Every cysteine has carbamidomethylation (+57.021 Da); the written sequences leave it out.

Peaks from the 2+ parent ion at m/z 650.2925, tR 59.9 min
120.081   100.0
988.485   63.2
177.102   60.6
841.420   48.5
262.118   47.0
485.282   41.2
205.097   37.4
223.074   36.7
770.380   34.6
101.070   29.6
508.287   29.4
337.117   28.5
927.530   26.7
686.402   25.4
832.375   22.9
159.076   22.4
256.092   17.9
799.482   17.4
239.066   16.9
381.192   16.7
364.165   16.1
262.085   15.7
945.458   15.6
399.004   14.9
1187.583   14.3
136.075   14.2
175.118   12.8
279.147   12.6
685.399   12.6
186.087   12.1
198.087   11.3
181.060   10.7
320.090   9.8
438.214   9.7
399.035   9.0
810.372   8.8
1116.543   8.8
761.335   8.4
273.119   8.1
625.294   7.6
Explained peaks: [(101.070, "immonium Q"), (120.081, "immonium F"), (159.076, "y(2)-CH4SO"), (177.102, "a(2)"), (186.087, "int(GAG)"), (205.097, "b(2)"), (223.074, "y(2)"), (262.118, "b(3)"), (273.119, "y(3)-CH4SO"), (320.090, "y(3)-NH3"), (337.117, "y(3)"), (761.335, "b(9)-H2O"), (832.375, "b(10)-H2O"), (945.458, "b(11)-H2O")]
Candidates, best first:
#1 GFGFGQGAGALNM(+15.99)G - 90%
Mods: oxidation on M13
Precursor mass error: -0.7 ppm
Bond coverage: 4 of 13
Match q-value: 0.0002
Source protein: Putative crp1/csrp1/crip1 (G4VJG3)
Likely also present: IAQFAFDYAVR/2 at m/z 650.84, with y(1) 175.118, y(4) 508.287, y(6) 770.380, y(7) 841.420, y(8) 988.485, y(9) 1116.543, y(10) 1187.583

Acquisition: This one is from Schistosoma mansoni. Sample details: material: esophageal fragment of adult worm; time: adult, 45 days after mouse infection. The enzyme used for digestion was trypsin. Data acquired on Q Exactive HF.